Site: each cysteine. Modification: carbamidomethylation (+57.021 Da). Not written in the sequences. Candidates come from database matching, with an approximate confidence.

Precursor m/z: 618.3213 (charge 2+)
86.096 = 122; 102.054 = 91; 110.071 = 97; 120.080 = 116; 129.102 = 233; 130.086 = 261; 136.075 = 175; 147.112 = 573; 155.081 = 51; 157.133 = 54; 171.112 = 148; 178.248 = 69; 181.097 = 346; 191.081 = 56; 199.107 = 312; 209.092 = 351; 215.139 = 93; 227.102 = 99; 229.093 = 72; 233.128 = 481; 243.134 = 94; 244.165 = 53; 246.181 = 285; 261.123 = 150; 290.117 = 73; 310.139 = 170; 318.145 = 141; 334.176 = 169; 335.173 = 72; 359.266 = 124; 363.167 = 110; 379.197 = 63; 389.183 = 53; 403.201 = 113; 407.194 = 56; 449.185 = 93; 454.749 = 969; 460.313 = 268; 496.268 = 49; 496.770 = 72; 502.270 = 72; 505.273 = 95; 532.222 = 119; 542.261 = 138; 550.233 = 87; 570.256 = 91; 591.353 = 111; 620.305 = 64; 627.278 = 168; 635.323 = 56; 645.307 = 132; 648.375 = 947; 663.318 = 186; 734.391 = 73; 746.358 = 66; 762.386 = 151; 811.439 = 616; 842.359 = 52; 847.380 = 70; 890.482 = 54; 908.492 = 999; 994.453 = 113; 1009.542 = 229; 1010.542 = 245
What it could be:
1. EPTPYGMTLVK (very high, 99%)
Chemical formula: C56H90N12O17S
Precursor mass error: +1.0 ppm
Bonds covered: 9 of 10
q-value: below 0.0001
Measured neutral mass: 1234.628 Da
What each peak is: 147.112 is y1, 246.181 is y2, 359.266 is y3, 460.313 is y4, 591.353 is y5, 648.375 is y6, 811.439 is y7, 908.492 is y8, 454.749 is y8++, 1009.542 is y9, 505.273 is y9++, 227.102 is b2, 129.102 is y1-H2O, 130.086 is y1-NH3, 890.482 is y8-H2O, 496.268 is y9-H2O++, 209.092 is b2-H2O, 310.139 is b3-H2O, 407.194 is b4-H2O, 570.256 is b5-H2O, 627.278 is b6-H2O, 102.054 is a1, 199.107 is a2, 215.139 is int. TL, 233.128 is int. PY-CO, 261.123 is int. PY, 290.117 is int. GMT, 318.145 is int. PYG, 403.201 is int. GMTL, 449.185 is int. PYGM, 550.233 is int. PYGMT, 663.318 is int. PYGMTL, 86.096 is L/I immonium, 136.075 is Y immonium, 1010.542 is y9 isotope

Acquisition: The sample was obtained from Prevotella intermedia ATCC 25611 = DSM 20706. Sample conditions: strain: ATCC 25611. Digestion was done with trypsin. The instrument in this experiment was Orbitrap Fusion Lumos.